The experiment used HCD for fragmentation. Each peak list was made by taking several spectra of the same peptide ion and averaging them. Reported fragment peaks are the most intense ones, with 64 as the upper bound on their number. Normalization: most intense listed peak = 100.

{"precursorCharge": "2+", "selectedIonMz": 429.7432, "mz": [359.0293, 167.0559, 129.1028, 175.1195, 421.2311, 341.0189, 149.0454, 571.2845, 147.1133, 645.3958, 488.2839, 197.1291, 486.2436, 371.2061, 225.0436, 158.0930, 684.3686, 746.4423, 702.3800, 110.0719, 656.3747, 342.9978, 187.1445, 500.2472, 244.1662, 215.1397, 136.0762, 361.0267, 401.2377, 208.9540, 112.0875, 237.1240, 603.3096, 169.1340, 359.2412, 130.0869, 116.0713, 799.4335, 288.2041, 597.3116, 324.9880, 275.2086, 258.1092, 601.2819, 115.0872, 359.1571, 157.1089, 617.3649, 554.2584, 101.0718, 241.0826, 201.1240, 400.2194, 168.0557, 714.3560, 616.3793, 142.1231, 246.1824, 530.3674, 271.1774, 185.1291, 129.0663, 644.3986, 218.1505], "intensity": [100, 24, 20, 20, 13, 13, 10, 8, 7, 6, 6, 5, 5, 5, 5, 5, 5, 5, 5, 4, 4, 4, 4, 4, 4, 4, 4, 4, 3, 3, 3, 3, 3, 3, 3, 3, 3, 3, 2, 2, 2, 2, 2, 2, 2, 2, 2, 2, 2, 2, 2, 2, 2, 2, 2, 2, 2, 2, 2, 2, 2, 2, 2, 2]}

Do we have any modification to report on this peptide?
No, nothing to report.

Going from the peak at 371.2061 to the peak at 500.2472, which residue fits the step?
gap=129.0411; residue=glutamate (E); residue mass=129.0426

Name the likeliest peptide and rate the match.
RVDEALR - 99%

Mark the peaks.
  112.0875 imm(R-NH3)
  157.1089 y1-H2O
  158.0930 y1-NH3
  175.1195 y1
  271.1774 y2-NH3
  288.2041 y2
  359.2412 y3
  371.2061 b3
  421.2311 precursor-NH3++
  488.2839 y4
  500.2472 b4
  554.2584 b5-NH3
  571.2845 b5
  603.3096 y5
  656.3747 a6
  684.3686 b6
  702.3800 y6